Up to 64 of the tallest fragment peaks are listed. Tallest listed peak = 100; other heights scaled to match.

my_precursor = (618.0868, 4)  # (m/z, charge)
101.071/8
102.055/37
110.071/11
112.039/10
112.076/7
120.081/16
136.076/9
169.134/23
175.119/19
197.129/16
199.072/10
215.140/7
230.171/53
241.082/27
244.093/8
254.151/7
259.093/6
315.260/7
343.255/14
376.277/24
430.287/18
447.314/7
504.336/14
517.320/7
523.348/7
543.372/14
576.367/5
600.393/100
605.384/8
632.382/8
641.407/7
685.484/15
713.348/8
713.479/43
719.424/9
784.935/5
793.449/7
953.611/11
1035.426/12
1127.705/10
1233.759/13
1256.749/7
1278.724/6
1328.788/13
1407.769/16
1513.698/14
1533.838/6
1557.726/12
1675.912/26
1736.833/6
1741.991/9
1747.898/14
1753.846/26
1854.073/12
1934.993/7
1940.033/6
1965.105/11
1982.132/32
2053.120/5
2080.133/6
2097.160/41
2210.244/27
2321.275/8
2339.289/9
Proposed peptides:
1. [+42.0106]-SELDQLRQEAEQLK[+229.1629]NQIR | 0.90
Chemical formula: C101[13C]4H178N31[15N]O36
Precursor error: -0.2 ppm
Matched intensity: 20%
Protein match: Guanine nucleotide-binding protein G(I)/G(S)/G(T) subunit beta-1 (GNB1, P62873)
Neutral mass: 2468.318 Da
Residues whose order the peaks leave open: S1-E2, L3-L6, Q8-E9, A10-K14, N15-I17
Marked peaks:
mz,ion
175.119,y1
1328.788,y9
793.449,y11^2
1741.991,y12
259.093,b2
1940.033,b14
784.935,y11-17^2
2080.133,y15-18
241.082,b2-18
102.055,a1
101.071,imm. Q
230.171,tag ion

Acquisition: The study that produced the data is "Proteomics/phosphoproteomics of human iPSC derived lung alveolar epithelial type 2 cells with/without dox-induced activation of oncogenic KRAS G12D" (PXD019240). This one is from Homo sapiens. Conditions of this sample: strain: iPSC line with NKX2-1 GFP and SFTPC tdTomato reporters; material: iPSC-derived alveolar epithelial type 2 cells; genotype: doxycycline-inducible KRAS G12D in AAVS1; extract: whole proteome; tmt mix: doxycycline vs vehicle. Proteolytic enzyme: trypsin. The peptides were measured on Q Exactive HF-X. Note that fragments of known charge are reported as if singly charged.